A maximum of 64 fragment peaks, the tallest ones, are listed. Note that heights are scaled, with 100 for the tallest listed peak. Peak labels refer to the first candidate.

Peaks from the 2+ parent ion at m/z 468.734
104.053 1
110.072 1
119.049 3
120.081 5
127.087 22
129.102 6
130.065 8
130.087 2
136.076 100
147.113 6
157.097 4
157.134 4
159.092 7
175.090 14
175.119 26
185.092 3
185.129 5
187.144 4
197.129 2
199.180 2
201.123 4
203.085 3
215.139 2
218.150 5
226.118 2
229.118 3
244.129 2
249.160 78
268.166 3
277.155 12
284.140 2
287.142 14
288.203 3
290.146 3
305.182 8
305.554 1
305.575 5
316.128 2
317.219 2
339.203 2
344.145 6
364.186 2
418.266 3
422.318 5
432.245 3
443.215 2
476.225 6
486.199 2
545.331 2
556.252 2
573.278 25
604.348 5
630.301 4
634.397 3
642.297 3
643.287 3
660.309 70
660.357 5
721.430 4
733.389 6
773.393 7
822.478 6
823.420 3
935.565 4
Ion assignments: 136.076 imm Y; 157.097 int(SP-CO); 159.092 imm W; 175.119 y(1); 185.092 int(SP); 201.123 int(IS); 249.160 a(2); 277.155 b(2); 284.140 int(PW); 287.142 y(4)^2; 290.146 y(2); 364.186 b(3); 476.225 y(3); 486.199 int(SPWD); 556.252 y(4)-NH3; 573.278 y(4); 642.297 y(5)-H2O; 643.287 y(5)-NH3; 660.309 y(5); 773.393 y(6)
Putative IDs:
- YISPWDR - 99%
Modified residues: none; Molecular formula: C44H61N11O12; Share of listed intensity explained: 66%; Bond coverage: 6 of 6; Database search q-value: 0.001; From protein: Myozenin-1 (Myoz1, Q9JK37); Taxon: Mus musculus; Termini: one end was not made by the enzyme

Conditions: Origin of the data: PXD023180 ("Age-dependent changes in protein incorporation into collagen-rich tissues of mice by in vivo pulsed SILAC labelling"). Sampled organism(s): Mus musculus. Sample conditions: treatment: pulsed SILAC heavy lysine diet. Cleaved with trypsin. The technique used to fragment the peptides was HCD.